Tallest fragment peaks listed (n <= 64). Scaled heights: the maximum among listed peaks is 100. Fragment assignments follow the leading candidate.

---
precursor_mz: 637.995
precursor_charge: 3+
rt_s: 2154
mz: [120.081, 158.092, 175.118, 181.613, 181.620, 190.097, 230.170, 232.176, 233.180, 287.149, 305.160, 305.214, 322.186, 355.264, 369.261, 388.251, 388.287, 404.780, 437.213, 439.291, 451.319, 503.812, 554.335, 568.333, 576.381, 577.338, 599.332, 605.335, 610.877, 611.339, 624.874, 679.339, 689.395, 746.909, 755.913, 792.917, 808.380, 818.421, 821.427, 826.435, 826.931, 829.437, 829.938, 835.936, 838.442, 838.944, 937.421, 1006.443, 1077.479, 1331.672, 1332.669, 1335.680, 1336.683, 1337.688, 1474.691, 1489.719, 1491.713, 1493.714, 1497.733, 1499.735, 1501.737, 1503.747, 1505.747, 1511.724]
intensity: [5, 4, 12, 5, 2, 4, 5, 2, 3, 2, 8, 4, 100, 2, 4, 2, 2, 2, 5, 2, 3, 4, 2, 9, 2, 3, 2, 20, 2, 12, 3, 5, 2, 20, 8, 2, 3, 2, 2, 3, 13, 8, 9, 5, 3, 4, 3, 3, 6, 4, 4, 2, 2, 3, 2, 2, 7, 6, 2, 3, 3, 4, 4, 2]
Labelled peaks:
175.118 y1+ +R
322.186 y2+ +F
437.213 y3+ +D
679.339 y5+ +IE
808.380 y6+ +E
937.421 y7+ +E
369.261 b1++ +[TMTpro]-K[TMTpro]
404.780 b2++ +A
158.092 y1-NH3+
305.160 y2-NH3+
1006.443 y8-H3PO4+
1077.479 y9-H3PO4+
439.291 b3-H3PO4++
503.812 b4-H3PO4++
568.333 b5-H3PO4++
624.874 b6-H3PO4++
689.395 b7-H3PO4++
746.909 b8-H3PO4++
605.335 parent-H3PO4+++
120.081 immonium F
305.214 cleaved tag
Putative IDs: {"[TMTpro]-K[TMTpro]AS[Phospho]EEIEDFR": "confident"}
Mods: a TMTpro tag on the N-terminus, a TMTpro tag on K1 and phosphorylation on S3
Formula: C68[13C]14H133N16[15N]4O29P
Calculated mass: 1910.9636 Da
Explained intensity: 58%
Bonds covered: 8 of 9
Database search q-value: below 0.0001
Protein match: Intraflagellar transport protein 43 homolog (IFT43, Q96FT9)
Taxon: Homo sapiens
Precursor neutral mass: 1910.963 Da

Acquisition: Sample organism: Homo sapiens. Sample conditions: strain: RPE1; material: cells; tmt mix: wild type and Cdh1 mutant, barasertib and untreated. The enzyme used for digestion was trypsin. Spectra from Orbitrap Eclipse, fragmentation method HCD.